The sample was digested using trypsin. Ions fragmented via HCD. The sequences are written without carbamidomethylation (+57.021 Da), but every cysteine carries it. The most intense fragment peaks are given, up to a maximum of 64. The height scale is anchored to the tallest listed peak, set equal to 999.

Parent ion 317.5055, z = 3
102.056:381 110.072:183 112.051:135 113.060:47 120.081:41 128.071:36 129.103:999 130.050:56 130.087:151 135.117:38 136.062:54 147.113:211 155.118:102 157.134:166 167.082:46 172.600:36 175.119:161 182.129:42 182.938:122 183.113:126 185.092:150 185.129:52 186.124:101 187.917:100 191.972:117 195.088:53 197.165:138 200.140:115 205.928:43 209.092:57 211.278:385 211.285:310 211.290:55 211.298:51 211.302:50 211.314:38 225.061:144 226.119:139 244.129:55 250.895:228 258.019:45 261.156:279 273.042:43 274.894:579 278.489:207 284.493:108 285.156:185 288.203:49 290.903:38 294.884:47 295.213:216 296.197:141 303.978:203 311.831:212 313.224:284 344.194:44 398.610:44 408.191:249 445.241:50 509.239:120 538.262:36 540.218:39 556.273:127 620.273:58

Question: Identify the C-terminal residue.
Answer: Lysine [K].

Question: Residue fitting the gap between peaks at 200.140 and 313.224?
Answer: The spacing of 113.084 matches leucine or isoleucine (L/I), whose residue mass is 113.084.

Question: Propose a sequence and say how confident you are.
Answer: KALETM[+15.9949]NK (confidence 0.99)

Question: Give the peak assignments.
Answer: Imm-E (102.056), y1-H2O (129.103), y1-NH3 (130.087), y1 (147.113), b2-H2O (182.129), b2-NH3 (183.113), b2 (200.140), y2-NH3 (244.129), y2 (261.156), b3-H2O (295.213), b3-NH3 (296.197), p-NH3+++ (311.831), b3 (313.224), y3-CH4SO (344.194), y3 (408.191), y4-CH4SO (445.241), y4 (509.239), y5-H2O (620.273)